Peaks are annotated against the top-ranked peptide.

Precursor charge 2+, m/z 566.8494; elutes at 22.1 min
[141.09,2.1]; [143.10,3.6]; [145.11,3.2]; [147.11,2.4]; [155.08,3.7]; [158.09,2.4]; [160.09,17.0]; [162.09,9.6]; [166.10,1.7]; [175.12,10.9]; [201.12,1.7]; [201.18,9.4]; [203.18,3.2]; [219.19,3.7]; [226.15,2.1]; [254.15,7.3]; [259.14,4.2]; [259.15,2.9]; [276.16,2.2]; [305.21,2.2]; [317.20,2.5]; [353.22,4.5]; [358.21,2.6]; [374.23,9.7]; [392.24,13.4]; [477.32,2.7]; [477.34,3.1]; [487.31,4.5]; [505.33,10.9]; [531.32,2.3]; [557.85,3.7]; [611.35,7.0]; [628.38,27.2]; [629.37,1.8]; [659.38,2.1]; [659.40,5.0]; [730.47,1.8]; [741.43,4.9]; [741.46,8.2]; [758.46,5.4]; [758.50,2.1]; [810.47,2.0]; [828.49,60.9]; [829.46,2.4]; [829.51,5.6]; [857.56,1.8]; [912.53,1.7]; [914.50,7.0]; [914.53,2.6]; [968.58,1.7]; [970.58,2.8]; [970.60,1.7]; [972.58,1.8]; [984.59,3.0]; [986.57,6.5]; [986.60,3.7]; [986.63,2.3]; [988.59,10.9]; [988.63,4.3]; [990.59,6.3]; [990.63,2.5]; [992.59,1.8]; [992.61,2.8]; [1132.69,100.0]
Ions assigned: 175.12 [y1 +R] | 276.16 [y2 +T] | 531.32 [y5 +GVV] | 628.38 [y6 +P] | 741.46 [y7 +L] | 392.24 [b1 +[+304.2054]-S] | 505.33 [b2 +L] | 659.40 [b4 +PG] | 758.46 [b5 +V] | 158.09 [y1-NH3] | 259.14 [y2-NH3] | 358.21 [y3-NH3] | 611.35 [y6-NH3] | 487.31 [b2-H2O] | 477.34 [a2] | 730.47 [a5] | 557.85 [precursor-H2O++] | 1132.69 [precursor] | 254.15 [int PGV] | 353.22 [int PGVV] | 305.21 [tag ion]
Sequence: [+304.2054]-SLPGVVTR
Estimated confidence: 99%
Could also be: none close
Mods: an iTRAQ 8-plex tag on the N-terminus | Precursor mass error: -6.7 ppm | Bonds covered: 7 of 7 | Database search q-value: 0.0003 | Precursor neutral mass: 1131.684 Da | Stretches of unproven order: none

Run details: Sample species: Mus musculus. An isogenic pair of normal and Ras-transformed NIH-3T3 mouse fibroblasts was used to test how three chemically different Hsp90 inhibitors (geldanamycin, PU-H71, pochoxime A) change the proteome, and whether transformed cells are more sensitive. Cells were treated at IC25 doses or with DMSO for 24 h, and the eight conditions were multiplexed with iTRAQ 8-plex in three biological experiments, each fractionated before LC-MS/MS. Sample details: material: cultured fibroblast cells; time: 24 h treatment; medium: DMEM with 10% fetal bovine serum; mixed in run: normal NIH-3T3 and Ras-transformed NIH-3T3 cells treated with vehicle (DMSO), geldanamycin, PU-H71 or pochoxime A. Enzyme used for proteolysis: trypsin. MS used: TripleTOF 5600.